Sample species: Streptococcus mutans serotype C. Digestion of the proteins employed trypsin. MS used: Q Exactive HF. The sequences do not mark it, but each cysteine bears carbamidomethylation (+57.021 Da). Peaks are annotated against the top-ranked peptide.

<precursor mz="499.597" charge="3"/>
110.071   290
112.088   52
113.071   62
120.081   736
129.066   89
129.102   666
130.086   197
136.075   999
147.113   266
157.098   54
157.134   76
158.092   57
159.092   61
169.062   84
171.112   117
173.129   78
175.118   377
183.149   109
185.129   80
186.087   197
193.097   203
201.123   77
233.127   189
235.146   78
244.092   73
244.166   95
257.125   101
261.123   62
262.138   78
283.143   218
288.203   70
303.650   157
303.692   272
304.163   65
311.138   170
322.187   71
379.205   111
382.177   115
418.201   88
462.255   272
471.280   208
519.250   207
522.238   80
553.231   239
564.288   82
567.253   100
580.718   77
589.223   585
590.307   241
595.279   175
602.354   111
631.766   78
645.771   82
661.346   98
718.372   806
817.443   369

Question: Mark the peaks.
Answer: 147.113 = y1+, 262.138 = y2+, 462.255 = y4+, 590.307 = y5+, 661.346 = y6+, 718.372 = y7+, 817.443 = y8+, 186.087 = b2+, 567.253 = b5+, 129.102 = y1-H2O+, 130.086 = y1-NH3+, 169.062 = b2-NH3+, 158.092 = a2+, 129.066 = int(GA), 157.098 = int(VG), 157.134 = int(AI-CO), 173.129 = int(SL-CO), 185.129 = int(AI), 201.123 = int(SL), 257.125 = int(GAQ), 283.143 = int(FY-CO), 311.138 = int(FY), 382.177 = int(FYA), 120.081 = imm. F, 136.075 = imm. Y

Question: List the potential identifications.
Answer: GQFYAIVGAQSLDK (prob. 99%)

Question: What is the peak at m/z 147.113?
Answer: At m/z 147.113: y1+, corresponding to the last residue (K), charge 1+.

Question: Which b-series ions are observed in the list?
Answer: b2 and b5.